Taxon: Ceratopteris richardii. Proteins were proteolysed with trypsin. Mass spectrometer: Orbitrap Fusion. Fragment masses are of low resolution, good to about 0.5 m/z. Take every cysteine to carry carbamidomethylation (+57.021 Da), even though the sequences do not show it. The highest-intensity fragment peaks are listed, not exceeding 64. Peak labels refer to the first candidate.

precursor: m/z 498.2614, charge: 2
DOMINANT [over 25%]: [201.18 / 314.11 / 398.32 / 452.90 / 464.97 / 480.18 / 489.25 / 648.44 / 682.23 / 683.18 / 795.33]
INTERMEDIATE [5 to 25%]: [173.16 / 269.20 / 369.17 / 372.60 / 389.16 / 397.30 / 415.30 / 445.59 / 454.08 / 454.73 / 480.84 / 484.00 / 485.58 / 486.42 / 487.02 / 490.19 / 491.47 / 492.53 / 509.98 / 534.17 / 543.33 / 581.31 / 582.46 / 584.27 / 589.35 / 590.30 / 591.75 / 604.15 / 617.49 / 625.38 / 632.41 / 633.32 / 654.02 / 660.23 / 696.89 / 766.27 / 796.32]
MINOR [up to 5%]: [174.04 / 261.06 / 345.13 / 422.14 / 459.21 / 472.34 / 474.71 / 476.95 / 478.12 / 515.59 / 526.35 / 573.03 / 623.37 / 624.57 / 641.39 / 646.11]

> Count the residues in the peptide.
8 amino acid residues.

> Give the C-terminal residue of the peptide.
Arginine (R).

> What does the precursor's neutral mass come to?
The expression (m/z − 1.00728) × 2 evaluates to 994.508 Da.

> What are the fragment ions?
[(173.16, "a(2)"), (201.18, "b(2)"), (314.11, "b(3)"), (397.30, "b(4)-H2O"), (398.32, "y(6)++"), (415.30, "b(4)"), (452.90, "y(3)"), (454.08, "y(3) M+1"), (489.25, "prec-H2O++"), (526.35, "b(5)-NH3"), (543.33, "b(5)"), (581.31, "y(4)"), (582.46, "y(4) M+1"), (682.23, "y(5)"), (683.18, "y(5) M+1"), (795.33, "y(6)"), (796.32, "y(6) M+1")]

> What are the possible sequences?
SLITQYDR
Conf.: near certain

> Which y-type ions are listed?
y3, y4, y5 and y6.